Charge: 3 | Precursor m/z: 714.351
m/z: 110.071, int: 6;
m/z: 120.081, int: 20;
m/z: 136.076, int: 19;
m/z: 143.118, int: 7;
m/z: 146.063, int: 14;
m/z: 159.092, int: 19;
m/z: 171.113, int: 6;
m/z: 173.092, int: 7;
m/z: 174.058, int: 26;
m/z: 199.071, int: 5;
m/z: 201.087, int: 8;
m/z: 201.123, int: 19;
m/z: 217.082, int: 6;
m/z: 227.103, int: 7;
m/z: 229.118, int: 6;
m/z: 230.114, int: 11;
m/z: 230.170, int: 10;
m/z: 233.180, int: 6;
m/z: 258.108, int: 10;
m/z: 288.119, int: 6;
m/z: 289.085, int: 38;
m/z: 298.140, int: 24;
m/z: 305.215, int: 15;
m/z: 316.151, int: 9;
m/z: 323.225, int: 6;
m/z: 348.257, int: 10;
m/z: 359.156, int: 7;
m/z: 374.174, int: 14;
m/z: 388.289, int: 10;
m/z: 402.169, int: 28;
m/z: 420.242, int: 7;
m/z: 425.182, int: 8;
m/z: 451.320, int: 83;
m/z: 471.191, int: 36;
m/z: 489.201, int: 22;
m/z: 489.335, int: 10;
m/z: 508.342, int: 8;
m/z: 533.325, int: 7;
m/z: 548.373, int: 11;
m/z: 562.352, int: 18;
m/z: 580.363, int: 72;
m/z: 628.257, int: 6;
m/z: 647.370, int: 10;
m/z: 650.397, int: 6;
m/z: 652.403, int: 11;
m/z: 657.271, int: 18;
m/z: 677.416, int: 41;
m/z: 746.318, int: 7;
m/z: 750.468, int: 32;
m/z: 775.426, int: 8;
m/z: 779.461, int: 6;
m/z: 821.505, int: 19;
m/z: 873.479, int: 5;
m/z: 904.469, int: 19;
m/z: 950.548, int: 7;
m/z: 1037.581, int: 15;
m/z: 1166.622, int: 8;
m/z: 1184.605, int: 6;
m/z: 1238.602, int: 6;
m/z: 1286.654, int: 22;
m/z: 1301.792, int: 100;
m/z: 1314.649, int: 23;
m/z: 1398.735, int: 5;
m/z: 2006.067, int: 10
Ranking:
1. [Acetyl]-MDLSWATQESEAVAEK[TMTpro] (prob. 0.99)
Modified residues: acetylation on the N-terminus and a TMTpro tag on K16
Intensity explained: 59%
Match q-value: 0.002
Neutral mass: 2140.031 Da
Peak assignments: 143.118 = int AV-CO, 146.063 = a1+, 159.092 = immonium W, 171.113 = int AV, 173.092 = int AT, 174.058 = b1+, 199.071 = int ES-H2O, 201.087 = int EA, 201.123 = int LS, 217.082 = int ES, 229.118 = int DL, 230.114 = int TQ, 258.108 = int QE, 288.119 = int SEA, 289.085 = b2+, 298.140 = int DLS-H2O, 305.215 = intact tag, 316.151 = int DLS, 359.156 = int TQE, 374.174 = a3+, 402.169 = b3+, 451.320 = y1+, 471.191 = b4-H2O+, 489.201 = b4+, 562.352 = y2-H2O+, 580.363 = y2+, 657.271 = b5-H2O+, 746.318 = b6+, 750.468 = y4+, 821.505 = y5+, 950.548 = y6+, 1037.581 = y7+, 1166.622 = y8+

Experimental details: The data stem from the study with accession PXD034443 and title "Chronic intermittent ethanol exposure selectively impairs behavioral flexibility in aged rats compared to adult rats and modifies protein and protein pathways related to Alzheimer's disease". Taxon: Rattus norvegicus. Digestion of the proteins employed trypsin. The data come from Q Exactive HF.